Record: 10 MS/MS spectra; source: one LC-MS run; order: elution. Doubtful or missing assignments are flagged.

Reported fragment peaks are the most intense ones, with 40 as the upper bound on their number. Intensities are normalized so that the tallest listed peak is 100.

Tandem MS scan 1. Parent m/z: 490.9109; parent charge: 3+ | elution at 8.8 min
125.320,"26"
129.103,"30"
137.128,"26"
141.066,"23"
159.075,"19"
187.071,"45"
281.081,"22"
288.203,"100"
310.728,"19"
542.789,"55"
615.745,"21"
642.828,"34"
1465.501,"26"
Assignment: ADAETSDHIKDLR [90%]
Calculated monoisotopic mass: 1469.7110 Da | Neutral mass: 1469.711 Da
Labelled peaks:
125.320,"26" none
129.103,"30" none
137.128,"26" none
141.066,"23" none
159.075,"19" a2
187.071,"45" b2
281.081,"22" none
288.203,"100" y2
310.728,"19" none
542.789,"55" y9++
615.745,"21" none
642.828,"34" y11++
1465.501,"26" none

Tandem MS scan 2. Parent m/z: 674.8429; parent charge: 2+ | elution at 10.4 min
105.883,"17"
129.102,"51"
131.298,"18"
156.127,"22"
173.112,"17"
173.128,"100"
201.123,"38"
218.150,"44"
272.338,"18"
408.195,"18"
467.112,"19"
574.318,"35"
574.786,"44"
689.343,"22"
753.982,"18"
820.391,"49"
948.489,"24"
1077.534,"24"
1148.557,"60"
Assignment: TVAEKMDIQDAK [99%]
Calculated monoisotopic mass: 1347.6704 Da | Neutral mass: 1347.671 Da
Labelled peaks:
105.883,"17" none
129.102,"51" y1-H2O
131.298,"18" none
156.127,"22" none
173.112,"17" none
173.128,"100" a2
201.123,"38" b2
218.150,"44" y2
272.338,"18" none
408.195,"18" none
467.112,"19" none
574.318,"35" y5
574.786,"44" y10++
689.343,"22" y6
753.982,"18" none
820.391,"49" y7
948.489,"24" y8
1077.534,"24" y9
1148.557,"60" y10

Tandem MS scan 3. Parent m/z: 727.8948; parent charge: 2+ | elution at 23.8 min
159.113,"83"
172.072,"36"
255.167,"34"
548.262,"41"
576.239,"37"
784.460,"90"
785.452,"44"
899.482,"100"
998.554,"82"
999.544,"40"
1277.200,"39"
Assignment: SVGNVVDPVELAQK [60%]
Neutral mass: 1453.775 Da
Labelled peaks:
159.113,"83" a2
172.072,"36" int GN
255.167,"34" none
548.262,"41" none
576.239,"37" none
784.460,"90" y7
785.452,"44" none
899.482,"100" y8
998.554,"82" y9
999.544,"40" none
1277.200,"39" none

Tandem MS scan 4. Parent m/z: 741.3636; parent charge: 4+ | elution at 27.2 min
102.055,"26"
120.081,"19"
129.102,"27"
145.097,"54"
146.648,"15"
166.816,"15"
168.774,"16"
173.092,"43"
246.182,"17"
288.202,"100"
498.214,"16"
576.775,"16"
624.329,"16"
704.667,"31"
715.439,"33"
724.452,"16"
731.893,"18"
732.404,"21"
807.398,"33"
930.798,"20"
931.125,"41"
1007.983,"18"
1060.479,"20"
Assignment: TASSAEKEEANRLPEFEDNEELNLVK [60%]
Neutral mass: 2961.425 Da
Labelled peaks:
102.055,"26" imm. E
120.081,"19" imm. F
129.102,"27" y1-H2O
145.097,"54" a2
146.648,"15" none
166.816,"15" none
168.774,"16" none
173.092,"43" b2
246.182,"17" y2
288.202,"100" none
498.214,"16" none
576.775,"16" none
624.329,"16" none
704.667,"31" none
715.439,"33" y6
724.452,"16" none
731.893,"18" none
732.404,"21" none
807.398,"33" b15++
930.798,"20" y24+++
931.125,"41" y24+++ M+1
1007.983,"18" none
1060.479,"20" none

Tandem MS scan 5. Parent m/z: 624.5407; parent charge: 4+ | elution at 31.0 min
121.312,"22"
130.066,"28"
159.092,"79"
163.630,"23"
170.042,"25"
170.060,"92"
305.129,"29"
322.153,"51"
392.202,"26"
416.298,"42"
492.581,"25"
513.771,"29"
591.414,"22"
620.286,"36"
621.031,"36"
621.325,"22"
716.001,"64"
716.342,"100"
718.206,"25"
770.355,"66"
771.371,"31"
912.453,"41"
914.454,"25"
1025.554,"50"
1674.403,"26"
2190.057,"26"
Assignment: WYANDRDFADCLIEDHDIRK [90%]
Calculated monoisotopic mass: 2494.1336 Da | Neutral mass: 2494.134 Da
Labelled peaks:
121.312,"22" none
130.066,"28" none
159.092,"79" imm. W
163.630,"23" none
170.042,"25" none
170.060,"92" none
305.129,"29" none
322.153,"51" a2
392.202,"26" y6++
416.298,"42" y3
492.581,"25" none
513.771,"29" none
591.414,"22" none
620.286,"36" p-NH3++++
621.031,"36" none
621.325,"22" y10++
716.001,"64" y18+++
716.342,"100" y18+++ M+1
718.206,"25" none
770.355,"66" y19+++
771.371,"31" none
912.453,"41" y7
914.454,"25" y15-H2O++
1025.554,"50" y8
1674.403,"26" none
2190.057,"26" none

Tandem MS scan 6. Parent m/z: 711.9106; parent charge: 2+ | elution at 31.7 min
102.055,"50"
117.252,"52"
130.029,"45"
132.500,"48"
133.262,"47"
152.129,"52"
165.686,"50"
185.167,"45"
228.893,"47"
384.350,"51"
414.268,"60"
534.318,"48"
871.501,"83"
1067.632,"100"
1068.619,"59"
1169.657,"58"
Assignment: LGANPVCIQLPIGK [60%]
Neutral mass: 1421.807 Da
Labelled peaks:
102.055,"50" none
117.252,"52" none
130.029,"45" none
132.500,"48" none
133.262,"47" none
152.129,"52" none
165.686,"50" none
185.167,"45" none
228.893,"47" none
384.350,"51" none
414.268,"60" y4
534.318,"48" y10++
871.501,"83" y8
1067.632,"100" y10
1068.619,"59" none
1169.657,"58" none

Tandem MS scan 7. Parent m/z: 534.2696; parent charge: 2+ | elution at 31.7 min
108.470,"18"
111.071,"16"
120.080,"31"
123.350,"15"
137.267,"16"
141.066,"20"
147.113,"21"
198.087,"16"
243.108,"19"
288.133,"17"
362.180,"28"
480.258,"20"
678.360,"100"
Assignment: GGAGFPTWFK [90%]
Calculated monoisotopic mass: 1066.5236 Da | Neutral mass: 1066.525 Da
Labelled peaks:
108.470,"18" none
111.071,"16" none
120.080,"31" imm. F
123.350,"15" none
137.267,"16" none
141.066,"20" none
147.113,"21" y1
198.087,"16" none
243.108,"19" b4
288.133,"17" int TW
362.180,"28" none
480.258,"20" y3
678.360,"100" y5

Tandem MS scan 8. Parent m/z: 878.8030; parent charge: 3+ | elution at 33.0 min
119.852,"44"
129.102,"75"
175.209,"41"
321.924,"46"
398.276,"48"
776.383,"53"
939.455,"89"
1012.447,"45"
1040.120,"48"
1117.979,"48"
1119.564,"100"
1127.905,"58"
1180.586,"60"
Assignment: LGKVLEVNGDKAMVQLYESSQGLR [60%]
Neutral mass: 2633.387 Da
Labelled peaks:
119.852,"44" none
129.102,"75" none
175.209,"41" none
321.924,"46" none
398.276,"48" b4
776.383,"53" y7
939.455,"89" y8
1012.447,"45" none
1040.120,"48" none
1117.979,"48" none
1119.564,"100" none
1127.905,"58" none
1180.586,"60" y10

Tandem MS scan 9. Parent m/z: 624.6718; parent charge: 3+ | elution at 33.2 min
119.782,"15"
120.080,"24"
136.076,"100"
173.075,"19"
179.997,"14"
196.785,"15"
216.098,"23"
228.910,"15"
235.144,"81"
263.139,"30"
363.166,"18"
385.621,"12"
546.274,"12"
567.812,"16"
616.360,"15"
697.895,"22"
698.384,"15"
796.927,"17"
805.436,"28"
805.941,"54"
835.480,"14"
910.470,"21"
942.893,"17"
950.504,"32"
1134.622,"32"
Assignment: YVNTFLALDKNLAYAR [90%]
Calculated monoisotopic mass: 1870.9941 Da | Neutral mass: 1870.994 Da
Labelled peaks:
119.782,"15" none
120.080,"24" imm. F
136.076,"100" imm. Y
173.075,"19" none
179.997,"14" none
196.785,"15" none
216.098,"23" int NT
228.910,"15" none
235.144,"81" a2
263.139,"30" b2
363.166,"18" int NTF
385.621,"12" none
546.274,"12" none
567.812,"16" y10++
616.360,"15" none
697.895,"22" y12++
698.384,"15" none
796.927,"17" y14-NH3++
805.436,"28" y14++
805.941,"54" y14++ M+1
835.480,"14" y7
910.470,"21" none
942.893,"17" none
950.504,"32" y8
1134.622,"32" y10

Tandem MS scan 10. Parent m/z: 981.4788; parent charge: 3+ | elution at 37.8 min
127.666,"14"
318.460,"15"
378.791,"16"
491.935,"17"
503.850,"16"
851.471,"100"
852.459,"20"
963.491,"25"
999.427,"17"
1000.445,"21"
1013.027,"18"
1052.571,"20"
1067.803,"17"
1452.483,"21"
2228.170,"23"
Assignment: QTTDGDTAQVGPEMAEFLSIPHVTNVGK [60%]
Neutral mass: 2941.415 Da
Labelled peaks:
127.666,"14" none
318.460,"15" none
378.791,"16" none
491.935,"17" none
503.850,"16" none
851.471,"100" y8
852.459,"20" none
963.491,"25" y18++
999.427,"17" b10-H2O
1000.445,"21" none
1013.027,"18" y19++
1052.571,"20" none
1067.803,"17" none
1452.483,"21" none
2228.170,"23" none

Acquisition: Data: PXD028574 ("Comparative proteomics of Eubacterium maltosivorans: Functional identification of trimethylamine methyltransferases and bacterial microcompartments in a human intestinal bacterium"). Sample species: Eubacterium maltosivorans. Cell pellets were sonicated, reduced (DTT), denatured (urea), alkylated (acrylamide), cleaned up by PAC on speedbeads, trypsin-digested overnight; peptides analysed by nanoLC-MS/MS on an Orbitrap Exploris 480. Experimental condition: material: cells; medium: basal medium with 2.5 g/L peptone and 2.5 g/L yeast extract; treatment: carnitine; dose: 20 mM; time: late exponential phase. The digestion used trypsin. Fragmentation: HCD; instrument: Orbitrap Exploris 480.